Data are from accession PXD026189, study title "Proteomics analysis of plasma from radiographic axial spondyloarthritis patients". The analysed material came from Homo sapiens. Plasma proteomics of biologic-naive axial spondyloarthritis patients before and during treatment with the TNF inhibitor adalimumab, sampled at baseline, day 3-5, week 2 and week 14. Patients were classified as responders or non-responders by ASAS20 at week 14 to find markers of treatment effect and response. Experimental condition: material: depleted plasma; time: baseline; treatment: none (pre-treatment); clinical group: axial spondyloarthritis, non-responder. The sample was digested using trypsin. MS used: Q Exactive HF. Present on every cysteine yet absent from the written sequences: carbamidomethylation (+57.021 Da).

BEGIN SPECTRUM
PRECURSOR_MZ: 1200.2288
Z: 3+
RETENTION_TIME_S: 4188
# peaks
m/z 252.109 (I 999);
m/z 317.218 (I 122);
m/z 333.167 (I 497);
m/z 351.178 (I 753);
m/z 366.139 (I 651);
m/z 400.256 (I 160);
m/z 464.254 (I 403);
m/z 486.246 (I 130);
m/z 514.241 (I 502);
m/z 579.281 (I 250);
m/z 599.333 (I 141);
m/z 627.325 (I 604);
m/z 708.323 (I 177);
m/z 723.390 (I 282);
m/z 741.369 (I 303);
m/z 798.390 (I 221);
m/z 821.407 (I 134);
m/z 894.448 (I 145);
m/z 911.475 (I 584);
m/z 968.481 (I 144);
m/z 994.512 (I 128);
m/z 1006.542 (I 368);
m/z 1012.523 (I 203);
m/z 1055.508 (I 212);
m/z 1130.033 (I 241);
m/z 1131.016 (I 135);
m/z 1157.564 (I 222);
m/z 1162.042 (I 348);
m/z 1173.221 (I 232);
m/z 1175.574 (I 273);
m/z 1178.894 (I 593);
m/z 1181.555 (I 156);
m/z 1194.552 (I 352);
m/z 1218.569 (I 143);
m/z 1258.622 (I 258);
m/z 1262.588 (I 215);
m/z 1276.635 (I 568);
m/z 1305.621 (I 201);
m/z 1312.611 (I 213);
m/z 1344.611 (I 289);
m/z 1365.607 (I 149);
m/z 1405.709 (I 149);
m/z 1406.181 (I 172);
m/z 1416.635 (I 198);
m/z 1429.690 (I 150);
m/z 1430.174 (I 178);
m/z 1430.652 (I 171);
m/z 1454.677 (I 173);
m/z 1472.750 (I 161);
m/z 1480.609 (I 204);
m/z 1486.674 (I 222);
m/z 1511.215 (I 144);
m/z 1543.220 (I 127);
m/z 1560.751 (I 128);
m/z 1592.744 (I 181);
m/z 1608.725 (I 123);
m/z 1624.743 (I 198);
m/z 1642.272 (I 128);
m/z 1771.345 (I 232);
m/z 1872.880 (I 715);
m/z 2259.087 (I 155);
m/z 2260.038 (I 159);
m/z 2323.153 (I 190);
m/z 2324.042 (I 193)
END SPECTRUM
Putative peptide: HNVYINGITYTPVSSTNEKDM(+15.99)YSFLEDM(+15.99)GLK
Certainty: very high
Formula: C158H240N38O54S2
Mass error: +0.1 ppm
Explained intensity: 65%
Bond coverage: 21 of 30
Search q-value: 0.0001
Source protein: Alpha-2-macroglobulin (A2M, P01023)
Position in protein: 646-676
Organism: Homo sapiens
Ions assigned:
mz,ion
252.109,b2
317.218,y3
333.167,b3-18
351.178,b3
400.256,y4-64
464.254,y4
486.246,a4
514.241,b4
579.281,y5
599.333,a5
627.325,b5
708.323,y6
741.369,b6
798.390,b7
821.407,y7
894.448,b8-17
911.475,b8
968.481,y8
994.512,b9-18
1012.523,b9
1055.508,y9
1157.564,b10-18
1175.574,b10
1178.894,p-64^3
1194.552,p-17^3
1218.569,y10
1258.622,b11-18
1276.635,b11
1312.611,y23-64^2
1344.611,y23^2
1365.607,y11
1416.635,y12-64
1454.677,y26-64^2
1472.750,b13
1486.674,y26^2
1511.215,y27-64^2
1543.220,y27^2
1608.725,y13
1624.743,y28^2